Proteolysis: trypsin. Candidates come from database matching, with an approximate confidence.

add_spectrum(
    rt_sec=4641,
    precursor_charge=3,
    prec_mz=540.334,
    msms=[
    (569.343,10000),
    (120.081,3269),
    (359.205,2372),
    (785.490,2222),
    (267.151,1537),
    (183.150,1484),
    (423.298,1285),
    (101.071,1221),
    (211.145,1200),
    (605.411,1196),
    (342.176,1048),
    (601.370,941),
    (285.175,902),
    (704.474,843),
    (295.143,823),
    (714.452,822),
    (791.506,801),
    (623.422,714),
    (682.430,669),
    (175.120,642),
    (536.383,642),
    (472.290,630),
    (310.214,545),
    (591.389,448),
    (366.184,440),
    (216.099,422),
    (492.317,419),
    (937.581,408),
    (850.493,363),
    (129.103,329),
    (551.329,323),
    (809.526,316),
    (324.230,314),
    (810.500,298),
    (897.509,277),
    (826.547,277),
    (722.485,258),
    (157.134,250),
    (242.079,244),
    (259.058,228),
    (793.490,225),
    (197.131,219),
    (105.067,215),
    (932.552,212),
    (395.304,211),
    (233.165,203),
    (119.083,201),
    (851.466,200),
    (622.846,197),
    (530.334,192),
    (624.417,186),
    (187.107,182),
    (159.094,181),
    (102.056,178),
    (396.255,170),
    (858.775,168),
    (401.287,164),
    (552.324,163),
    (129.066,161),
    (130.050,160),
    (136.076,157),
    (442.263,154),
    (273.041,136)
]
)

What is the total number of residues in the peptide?
Peptide length = 15 residues.

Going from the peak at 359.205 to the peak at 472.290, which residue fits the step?
A difference of 113.085 is observed; it matches leucine or isoleucine (L/I), residue mass 113.084.

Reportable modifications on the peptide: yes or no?
No, there is none to report.

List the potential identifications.
LPIVLSVSQLPLPSR [99%]

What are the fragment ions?
  101.071 imm(Q)
  175.120 y1
  183.150 a2
  187.107 int(SV)
  211.145 b2
  216.099 int(SQ)
  285.175 y5++
  310.214 int(PIV)
  324.230 b3
  342.176 y3-NH3
  359.205 y3
  395.304 a4
  423.298 b4
  472.290 y4
  536.383 b5
  551.329 y5-H2O
  569.343 y5
  605.411 b6-H2O
  623.422 b6
  682.430 y6
  704.474 b7-H2O
  722.485 b7
  791.506 b8-H2O
  937.581 b9
Looks chimeric with: FFAIAEIIR, 2+, precursor 540.32. Ions: b2 295.143, b3 366.184, y3 401.287, y4 530.334, y5 601.370, y6 714.452, y7 785.490